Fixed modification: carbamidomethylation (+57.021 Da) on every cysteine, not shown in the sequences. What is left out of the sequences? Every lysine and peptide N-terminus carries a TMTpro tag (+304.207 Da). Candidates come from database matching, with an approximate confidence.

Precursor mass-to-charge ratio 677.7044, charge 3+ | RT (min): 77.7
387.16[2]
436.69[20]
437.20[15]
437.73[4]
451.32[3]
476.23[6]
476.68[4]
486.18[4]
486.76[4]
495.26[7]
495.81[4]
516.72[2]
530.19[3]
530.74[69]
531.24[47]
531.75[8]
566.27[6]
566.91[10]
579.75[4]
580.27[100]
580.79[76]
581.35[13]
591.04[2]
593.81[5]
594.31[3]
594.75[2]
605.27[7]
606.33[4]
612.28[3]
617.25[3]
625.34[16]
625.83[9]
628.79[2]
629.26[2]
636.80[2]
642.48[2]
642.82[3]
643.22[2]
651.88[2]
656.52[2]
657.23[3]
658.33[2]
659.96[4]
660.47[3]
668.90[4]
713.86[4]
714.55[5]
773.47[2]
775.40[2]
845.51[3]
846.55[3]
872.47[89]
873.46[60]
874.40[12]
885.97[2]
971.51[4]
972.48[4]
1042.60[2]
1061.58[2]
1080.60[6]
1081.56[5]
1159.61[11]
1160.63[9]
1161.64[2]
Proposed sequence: HFALSEAVPVAPEGFR
Reliability: strong
Formula: C88[13C]7H144N22[15N]2O25
Precursor error: +0.2 ppm
Intensity explained: 51%
Bond coverage: 5 of 15
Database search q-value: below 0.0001
Source protein: Uncharacterized protein (KY5_6409c, A0A291QIS1)
Residues: 118-133
Taxon: Streptomyces formicae
Precursor neutral mass: 2030.091 Da
Order not shown by the fragments: H1-A3, L4-A7, V10-A11, P12-R16
Fragment matches: y8 2+ 436.69 | b7 2+ 530.74 | b8 2+ 580.27 | y5 605.27 | b3 660.47 | y7 775.40 | y8 872.47 | y8 isotope 873.46 | b8 1159.61 | b8 isotope 1160.63

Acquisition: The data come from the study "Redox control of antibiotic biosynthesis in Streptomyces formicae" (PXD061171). Origin (species): Streptomyces formicae. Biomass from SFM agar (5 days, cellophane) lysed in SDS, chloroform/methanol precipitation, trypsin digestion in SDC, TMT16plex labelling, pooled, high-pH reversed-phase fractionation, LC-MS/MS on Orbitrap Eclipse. The proteins had been digested by trypsin. MS2 spectra: CID, acquired on Orbitrap Eclipse. The fragment scans are low resolution (about ±0.5 m/z).